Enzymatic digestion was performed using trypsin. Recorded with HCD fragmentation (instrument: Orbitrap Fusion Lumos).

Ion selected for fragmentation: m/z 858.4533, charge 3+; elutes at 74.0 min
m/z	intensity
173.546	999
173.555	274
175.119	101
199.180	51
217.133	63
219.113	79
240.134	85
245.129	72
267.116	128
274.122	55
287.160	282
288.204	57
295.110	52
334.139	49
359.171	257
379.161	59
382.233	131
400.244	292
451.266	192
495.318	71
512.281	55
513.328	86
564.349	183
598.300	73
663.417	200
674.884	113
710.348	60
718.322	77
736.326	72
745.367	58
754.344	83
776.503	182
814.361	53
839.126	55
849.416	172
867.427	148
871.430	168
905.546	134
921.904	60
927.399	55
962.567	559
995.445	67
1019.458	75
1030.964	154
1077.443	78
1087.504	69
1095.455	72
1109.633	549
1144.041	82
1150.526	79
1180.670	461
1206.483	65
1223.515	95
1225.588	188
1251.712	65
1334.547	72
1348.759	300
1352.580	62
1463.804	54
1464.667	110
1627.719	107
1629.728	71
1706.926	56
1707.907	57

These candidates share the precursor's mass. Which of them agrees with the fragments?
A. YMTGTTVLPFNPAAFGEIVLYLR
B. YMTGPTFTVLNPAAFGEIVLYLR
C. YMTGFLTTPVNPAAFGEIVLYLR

It's A: YMTGTTVLPFNPAAFGEIVLYLR. Matched ions (b and y): 18 for A, 15 for B and 15 for C.

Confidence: 0.99
Assignments: 175.12: y1 | 217.13: internal PF-CO | 219.11: internal AF | 240.13: internal PAA | 245.13: internal PF | 267.12: a2 | 288.20: y2 | 295.11: b2 | 334.14: internal FGE | 359.17: internal PFN | 451.27: y3 | 564.35: y4 | 598.30: internal PFNPAA | 663.42: y5 | 674.88: y12^2+ | 736.33: b7-H2O | 754.34: b7 | 776.50: y6 | 849.42: b8-H2O | 867.43: b8 | 905.55: y7 | 962.57: y8 | 1109.63: y9 | 1180.67: y10 | 1225.59: b11 | 1251.71: y11 | 1348.76: y12 | 1706.93: y15